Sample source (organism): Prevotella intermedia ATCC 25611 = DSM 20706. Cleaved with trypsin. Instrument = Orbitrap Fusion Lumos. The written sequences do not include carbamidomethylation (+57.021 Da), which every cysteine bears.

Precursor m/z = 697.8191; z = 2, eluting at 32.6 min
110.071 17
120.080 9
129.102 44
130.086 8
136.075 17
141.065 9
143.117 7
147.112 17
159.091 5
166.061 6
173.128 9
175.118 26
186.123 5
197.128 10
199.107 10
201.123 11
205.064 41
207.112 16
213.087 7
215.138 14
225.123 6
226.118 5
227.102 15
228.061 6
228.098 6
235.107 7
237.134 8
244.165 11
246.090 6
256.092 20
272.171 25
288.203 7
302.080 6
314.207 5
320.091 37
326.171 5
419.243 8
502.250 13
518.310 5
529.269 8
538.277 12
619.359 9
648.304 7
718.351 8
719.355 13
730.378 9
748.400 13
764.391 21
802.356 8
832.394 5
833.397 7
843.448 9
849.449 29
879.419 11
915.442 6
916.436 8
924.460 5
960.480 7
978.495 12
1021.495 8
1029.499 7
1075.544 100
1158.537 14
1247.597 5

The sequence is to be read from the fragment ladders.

The precursor at m/z 697.8191, charge 2+, has a neutral mass of 1393.624 Da.

With water plus a proton (19.018) as the starting point, the y ladder from the C-terminus reads:
y1 175.118: +156.100 = R
y2 288.203: +113.085 = L/I
y3 419.243: +131.040 = M
y4 518.310: +99.067 = V
y5 619.359: +101.049 = T
y6 748.400: +129.041 = E
y7 849.449: +101.049 = T
y8 978.495: +129.046 = E
y9 1075.544: +97.049 = P
y11 1247.597: +172.053 = tentatively D + G, order unknown
From the final y ion to the whole peptide (MH+): 147.03 = M(+15.99)

With a proton (1.007) as the starting point, the b ladder from the N-terminus reads:
b2 205.064: +204.057 = tentatively G + M(+15.99), order unknown
b3 320.091: +115.027 = D

Across the two ladders, b 205.064 to the complement of y 1247.597: 57.02 = G

The matched peptide is M[+15.9949]GDPETETVMLR, calculated mass 1393.622 Da. The mass differences alone cannot distinguish L from I.

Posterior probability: 0.99
Marked peaks:
ion	m/z
y1 +R	175.118
y2 +L	288.203
y3 +M	419.243
y4 +V	518.310
y5 +T	619.359
y6 +E	748.400
y7 +T	849.449
y8 +E	978.495
y9 +P	1075.544
y9²⁺	538.277
y11 +GD	1247.597
b2 +M[+15.9949]G	205.064
b3 +D	320.091
y8-H2O	960.480
y9-H2O²⁺	529.269
b2-CH4SO	141.065
b3-CH4SO	256.092
b3-H2O	302.080
TV-CO internal	173.128
PE-CO internal	199.107
TV internal	201.123
DP internal	213.087
PE internal	227.102